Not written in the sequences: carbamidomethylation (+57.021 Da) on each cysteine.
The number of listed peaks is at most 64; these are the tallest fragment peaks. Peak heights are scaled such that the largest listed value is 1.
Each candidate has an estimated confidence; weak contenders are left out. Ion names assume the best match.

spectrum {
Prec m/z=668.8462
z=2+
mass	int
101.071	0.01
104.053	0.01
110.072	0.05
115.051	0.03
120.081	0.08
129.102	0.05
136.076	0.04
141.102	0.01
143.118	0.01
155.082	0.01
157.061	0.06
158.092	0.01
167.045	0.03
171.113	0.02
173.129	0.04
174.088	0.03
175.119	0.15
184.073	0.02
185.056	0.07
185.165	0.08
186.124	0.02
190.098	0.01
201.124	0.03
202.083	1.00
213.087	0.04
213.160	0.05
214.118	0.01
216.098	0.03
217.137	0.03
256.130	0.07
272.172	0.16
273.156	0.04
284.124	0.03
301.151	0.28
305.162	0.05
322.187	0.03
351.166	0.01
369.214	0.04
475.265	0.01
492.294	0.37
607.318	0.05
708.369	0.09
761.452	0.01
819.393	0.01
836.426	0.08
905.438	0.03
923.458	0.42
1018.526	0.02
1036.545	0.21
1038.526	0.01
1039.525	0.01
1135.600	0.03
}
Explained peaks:
- 101.07: imm Q
- 120.08: imm F
- 143.12: int. GL-CO
- 158.09: y1-NH3
- 171.11: int. GL
- 173.13: int. LS-CO
- 174.09: a2
- 175.12: y1
- 184.07: b2-H2O
- 185.06: b2-NH3
- 185.17: int. VL-CO
- 186.12: int. NV-CO
- 201.12: int. LS
- 202.08: b2
- 213.16: int. VL
- 214.12: int. NV
- 216.10: int. SQ
- 273.16: a3
- 284.12: b3-NH3
- 301.15: b3
- 305.16: y2-NH3
- 322.19: y2
- 475.27: y4-NH3
- 492.29: y4
- 607.32: y5
- 708.37: y6
- 819.39: y7-NH3
- 836.43: y7
- 905.44: y8-H2O
- 923.46: y8
- 1018.53: y9-H2O
- 1036.55: y9
- 1135.60: y10
Likeliest peptide: SNVLSQTDGLFR (very high)
PTMs: none; Formula: C57H93N17O20; Precursor mass error: -0.3 ppm; Share of listed intensity explained: 83%; Bond coverage: 9 of 11; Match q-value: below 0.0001; Residues whose order the peaks leave open: S1-N2, G9-L10

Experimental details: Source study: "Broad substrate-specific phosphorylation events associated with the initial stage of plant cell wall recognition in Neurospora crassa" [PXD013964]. Taxonomy: Neurospora crassa. The sample: strain: FGSC 2489; genotype: wild type; medium: Vogel's salts, pre-grown on 2% sucrose; treatment: D-galacturonic acid + L-rhamnose; dose: 1 mM each; time: 2 minute. The protease here was trypsin. Analysis was carried out on Q Exactive.